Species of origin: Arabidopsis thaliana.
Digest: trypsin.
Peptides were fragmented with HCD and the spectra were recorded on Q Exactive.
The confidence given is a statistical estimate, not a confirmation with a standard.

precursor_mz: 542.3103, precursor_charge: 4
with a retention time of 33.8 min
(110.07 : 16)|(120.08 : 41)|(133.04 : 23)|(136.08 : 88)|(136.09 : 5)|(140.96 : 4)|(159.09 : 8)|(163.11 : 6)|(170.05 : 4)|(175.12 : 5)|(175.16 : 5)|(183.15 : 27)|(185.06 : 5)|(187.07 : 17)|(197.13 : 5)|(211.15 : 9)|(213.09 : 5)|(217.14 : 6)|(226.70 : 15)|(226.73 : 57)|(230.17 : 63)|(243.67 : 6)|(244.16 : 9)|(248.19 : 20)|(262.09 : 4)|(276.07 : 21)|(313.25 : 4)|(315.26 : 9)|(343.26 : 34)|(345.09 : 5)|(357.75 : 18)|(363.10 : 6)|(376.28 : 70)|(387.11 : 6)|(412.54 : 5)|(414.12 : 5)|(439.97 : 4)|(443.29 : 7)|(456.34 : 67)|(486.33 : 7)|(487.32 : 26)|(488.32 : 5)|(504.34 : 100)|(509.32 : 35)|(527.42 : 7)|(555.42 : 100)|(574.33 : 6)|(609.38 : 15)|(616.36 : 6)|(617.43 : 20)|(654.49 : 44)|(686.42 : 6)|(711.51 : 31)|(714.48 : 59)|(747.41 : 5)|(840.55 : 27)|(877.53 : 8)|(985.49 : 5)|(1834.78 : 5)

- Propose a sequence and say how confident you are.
  (tmt)-IIVVGEC(cam)DSSYPIQK(tmt) [confident]

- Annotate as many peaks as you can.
  b3 = 555.42, y2 = 504.34, immonium Y = 136.08, y1 = 376.28, b2 = 456.34, intact tag = 230.17, y4 = 714.48, b4 = 654.49, b1 = 343.26, b5 = 711.51, int(PI-CO) = 183.15, b6 = 840.55, y2-NH3 = 487.32, immonium C(cam) = 133.04, int(C(cam)D) = 276.07, y3 = 617.43, y4(2+) = 357.75, int(GE) = 187.07, a1 = 315.26, int(PI) = 211.15, y2-NH3(2+) = 244.16, a3 = 527.42, y2-H2O = 486.33, int(C(cam)DS) = 363.10, y2-NH3 isotope = 488.32, int(C(cam)DS-H2O) = 345.09

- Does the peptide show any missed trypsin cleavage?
  None present.

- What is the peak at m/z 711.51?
  The signal at m/z 711.51 is annotated b5: the first 5 residues (IIVVG), charge 1+.